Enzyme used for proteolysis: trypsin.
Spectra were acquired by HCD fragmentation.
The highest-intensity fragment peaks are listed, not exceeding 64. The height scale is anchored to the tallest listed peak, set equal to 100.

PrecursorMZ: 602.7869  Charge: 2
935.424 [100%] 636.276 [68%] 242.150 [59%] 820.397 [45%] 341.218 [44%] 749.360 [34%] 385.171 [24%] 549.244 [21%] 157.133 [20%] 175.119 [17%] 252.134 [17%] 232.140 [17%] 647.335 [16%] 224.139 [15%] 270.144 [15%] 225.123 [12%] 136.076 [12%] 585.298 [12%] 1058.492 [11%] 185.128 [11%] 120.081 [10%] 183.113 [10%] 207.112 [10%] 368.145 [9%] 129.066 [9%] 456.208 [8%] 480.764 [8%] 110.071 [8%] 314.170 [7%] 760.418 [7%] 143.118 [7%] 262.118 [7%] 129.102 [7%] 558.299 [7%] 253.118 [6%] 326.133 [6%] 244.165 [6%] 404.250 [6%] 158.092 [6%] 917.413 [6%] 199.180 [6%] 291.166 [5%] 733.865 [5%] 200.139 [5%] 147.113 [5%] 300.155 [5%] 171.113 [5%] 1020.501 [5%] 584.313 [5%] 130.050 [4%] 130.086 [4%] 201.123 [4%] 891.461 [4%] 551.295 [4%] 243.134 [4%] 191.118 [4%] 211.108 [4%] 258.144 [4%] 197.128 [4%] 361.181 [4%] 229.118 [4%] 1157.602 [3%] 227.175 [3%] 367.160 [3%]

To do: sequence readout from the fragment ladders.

The uncharged mass of the precursor at m/z 602.7869 (2+) is 1203.559 Da.

y fragments, read from the C-terminus, starting with one water and one proton (19.018):
y1 175.119: +156.101 = R
y2 232.140: +57.021 = G
y3 361.181: +129.041 = E
y5 549.244: +188.063 = a gap that may be G + M, or S + T (this step gives no order)
y6 636.276: +87.032 = S
y7 749.360: +113.084 = L/I
y8 820.397: +71.037 = A
y9 935.424: +115.027 = D
Spacing between the final y ion and MH+: 269.14 = a gap of unknown composition

b series, reading in from the N-terminus, initial value a proton (1.007):
b? 270.144: +269.137 = a gap of unknown composition
b? 385.171: +115.027 = D
b? 456.208: +71.037 = A

Together the steps give [269.137]DALS[188.063]EGR, with each open stretch written as its mass. L is written for L/I.

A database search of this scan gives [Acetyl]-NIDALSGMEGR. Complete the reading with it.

- [Acetyl]-NI: calculated 269.138, observed 269.137
- GM: calculated 188.062, observed 188.063
Calculated mass 1203.555 Da; observed 1203.559 Da.

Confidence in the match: 0.99
Marked peaks:
y9	935.424
y6	636.276
a2	242.150
y8	820.397
y7	749.360
b3	385.171
y5	549.244
internal AL-CO	157.133
y1	175.119
b2-H2O	252.134
y2	232.140
b2	270.144
internal AL	185.128
internal LS-H2O	183.113
b3-NH3	368.145
a1	129.066
b4	456.208
b2-NH3	253.118
y1-NH3	158.092
y9-H2O	917.413
internal IDA	300.155
internal LS	201.123
internal LSG	258.144
y3	361.181
internal ID	229.118
b3-H2O	367.160